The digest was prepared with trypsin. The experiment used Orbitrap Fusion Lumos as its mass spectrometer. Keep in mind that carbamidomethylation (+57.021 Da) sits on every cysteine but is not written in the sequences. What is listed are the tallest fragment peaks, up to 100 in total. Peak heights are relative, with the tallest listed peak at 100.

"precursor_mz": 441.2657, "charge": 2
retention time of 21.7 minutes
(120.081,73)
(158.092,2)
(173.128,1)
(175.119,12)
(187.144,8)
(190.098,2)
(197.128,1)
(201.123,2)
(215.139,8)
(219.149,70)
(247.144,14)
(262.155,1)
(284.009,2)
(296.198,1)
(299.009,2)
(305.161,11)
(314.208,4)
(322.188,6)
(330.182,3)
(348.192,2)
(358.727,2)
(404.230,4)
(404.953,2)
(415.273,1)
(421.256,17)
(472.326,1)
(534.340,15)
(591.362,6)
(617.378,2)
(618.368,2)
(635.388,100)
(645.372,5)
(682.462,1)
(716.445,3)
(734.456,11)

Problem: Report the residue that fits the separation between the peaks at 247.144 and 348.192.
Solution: The gap equals 101.048 and corresponds to threonine (T), which has a residue mass of 101.048.

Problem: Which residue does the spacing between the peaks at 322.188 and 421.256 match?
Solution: The gap comes to 99.068. The residue that fits is valine (V), residue mass 99.068.

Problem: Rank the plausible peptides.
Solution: FVTLVFR (near certain)

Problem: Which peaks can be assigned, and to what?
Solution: 635.388 -> y5; 120.081 -> Imm-F; 219.149 -> a2; 421.256 -> y3; 534.340 -> y4; 247.144 -> b2; 175.119 -> y1; 305.161 -> y2-NH3; 734.456 -> y6; 215.139 -> int TL; 187.144 -> int TL-CO; 322.188 -> y2; 404.230 -> y3-NH3; 314.208 -> int VTL; 716.445 -> y6-H2O; 330.182 -> b3-H2O; 158.092 -> y1-NH3; 358.727 -> y6-H2O++; 348.192 -> b3; 617.378 -> y5-H2O; 201.123 -> int VT; 173.128 -> int VT-CO; 296.198 -> int VTL-H2O; 197.128 -> int TL-H2O